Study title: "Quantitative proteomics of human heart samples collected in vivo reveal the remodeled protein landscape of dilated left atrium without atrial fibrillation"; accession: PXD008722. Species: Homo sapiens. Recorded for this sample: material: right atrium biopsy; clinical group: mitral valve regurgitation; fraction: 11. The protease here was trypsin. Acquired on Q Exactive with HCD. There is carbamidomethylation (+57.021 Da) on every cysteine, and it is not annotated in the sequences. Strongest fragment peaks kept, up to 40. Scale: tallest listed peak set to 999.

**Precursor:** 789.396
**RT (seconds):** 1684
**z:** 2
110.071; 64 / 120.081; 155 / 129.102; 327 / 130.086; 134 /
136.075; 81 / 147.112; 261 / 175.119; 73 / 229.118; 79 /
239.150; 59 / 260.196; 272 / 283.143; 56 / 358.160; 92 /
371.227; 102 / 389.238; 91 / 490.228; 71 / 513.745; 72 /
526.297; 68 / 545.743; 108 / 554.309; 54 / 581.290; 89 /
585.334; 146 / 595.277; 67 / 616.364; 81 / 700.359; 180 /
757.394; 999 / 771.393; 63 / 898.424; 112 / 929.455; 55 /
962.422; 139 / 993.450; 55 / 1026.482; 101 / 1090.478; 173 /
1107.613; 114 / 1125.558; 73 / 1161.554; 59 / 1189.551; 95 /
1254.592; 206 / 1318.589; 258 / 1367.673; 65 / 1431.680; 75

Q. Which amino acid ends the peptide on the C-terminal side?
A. Lysine, K.

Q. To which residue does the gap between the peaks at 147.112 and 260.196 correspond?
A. A gap of 113.084 fits leucine or isoleucine (L/I), residue mass 113.084.

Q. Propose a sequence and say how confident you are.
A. VRITDDM[+15.9949]DQVELK 99%

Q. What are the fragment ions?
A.
757.394,parent-CH4SO^2
129.102,y1-H2O
260.196,y2
147.112,y1
1318.589,b11
1254.592,b11-CH4SO
700.359,b6
1090.478,b9
585.334,b5
962.422,b8
130.086,y1-NH3
898.424,b8-CH4SO
545.743,b9^2
371.227,y3-H2O
1026.482,b9-CH4SO
1189.551,b10
389.238,y3
616.364,y5
229.118,VE internal
1431.680,b12
595.277,b10^2
1367.673,b12-CH4SO
1161.554,a10
239.150,b2-NH3
993.450,y8
929.455,y8-CH4SO

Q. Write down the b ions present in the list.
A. b5, b6, b8, b9, b10, b11 and b12.

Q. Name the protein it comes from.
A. DnaJ homolog subfamily A member 4 (DNAJA4, Q8WW22), residues 353 to 365.

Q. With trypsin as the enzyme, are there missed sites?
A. The number of missed sites is 1: after R2.

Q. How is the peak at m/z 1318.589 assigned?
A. m/z 1318.589, ion b11, the first 11 residues (VRITDDMDQVE), charge 1+.